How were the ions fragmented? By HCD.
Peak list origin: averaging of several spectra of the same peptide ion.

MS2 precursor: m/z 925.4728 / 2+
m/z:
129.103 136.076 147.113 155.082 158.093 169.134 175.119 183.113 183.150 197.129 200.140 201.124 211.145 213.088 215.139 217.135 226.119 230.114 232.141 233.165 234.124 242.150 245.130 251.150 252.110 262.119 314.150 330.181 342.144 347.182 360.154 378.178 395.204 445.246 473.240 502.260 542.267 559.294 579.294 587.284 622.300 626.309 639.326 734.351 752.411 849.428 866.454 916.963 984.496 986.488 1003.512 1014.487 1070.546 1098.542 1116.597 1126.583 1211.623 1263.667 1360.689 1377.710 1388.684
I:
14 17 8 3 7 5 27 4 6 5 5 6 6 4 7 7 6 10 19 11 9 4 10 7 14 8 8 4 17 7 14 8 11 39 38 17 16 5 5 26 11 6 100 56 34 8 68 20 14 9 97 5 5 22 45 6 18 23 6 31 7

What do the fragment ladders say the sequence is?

The 2+ precursor ion, m/z 925.4728, has neutral mass 1848.931 Da.

y ions: C-terminus first, starting mass water plus a proton (19.018):
y1 175.119: +156.101 = R
y2 232.141: +57.022 = G
y3 395.204: +163.063 = Y
y5 639.326: +244.122 = a gap, perhaps F + P, or L/I + M
y6 752.411: +113.085 = L/I
y7 866.454: +114.043 = N
y8 1003.512: +137.058 = H
y9 1116.597: +113.085 = L/I
y10 1263.667: +147.070 = F
y11 1377.710: +114.043 = N
Final y -> MH+: 472.23 = a gap (residues unknown)

b series, read from the N-terminus, beginning at a proton (1.007):
b2 213.088: +212.081 = a gap, perhaps D + P
b3 360.154: +147.066 = F
b4 473.240: +113.086 = L/I
b5 587.284: +114.044 = N
b6 734.351: +147.067 = F
b8 984.496: +250.145 = a gap, perhaps H + L/I
b9 1098.542: +114.046 = N
b10 1211.623: +113.081 = L/I

Result: (212.081 Da)FLNFLHNL(244.122 Da)YGR, incomplete where a mass is shown. L is written for L/I.

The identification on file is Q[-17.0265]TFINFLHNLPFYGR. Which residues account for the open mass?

Gap 212.081 -> Q[-17.0265]T (212.080)
Gap 244.122 -> PF (244.121)
Whole peptide: calculated 1848.931 Da, measured 1848.931.

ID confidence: firm, 99%
Assigned peaks: Imm-Y 136.08, y1-NH3 158.09, y1 175.12, internal LP-CO 183.15, internal LP 211.15, b2 213.09, internal PF-CO 217.14, y2 232.14, internal NF-CO 234.12, internal PF 245.13, internal LH 251.15, internal HN 252.11, internal NF 262.12, b3-H2O 342.14, b3 360.15, y3-NH3 378.18, y3 395.20, a4 445.25, b4 473.24, y8++ 502.26, a5 559.29, b5 587.28, y5-NH3 622.30, y5 639.33, b6 734.35, y6 752.41, y7-NH3 849.43, y7 866.45, precursor-NH3++ 916.96, b8 984.50, y8-NH3 986.49, y8 1003.51, a9 1070.55, b9 1098.54, y9 1116.60, b10 1211.62, y10 1263.67, y11-NH3 1360.69, y11 1377.71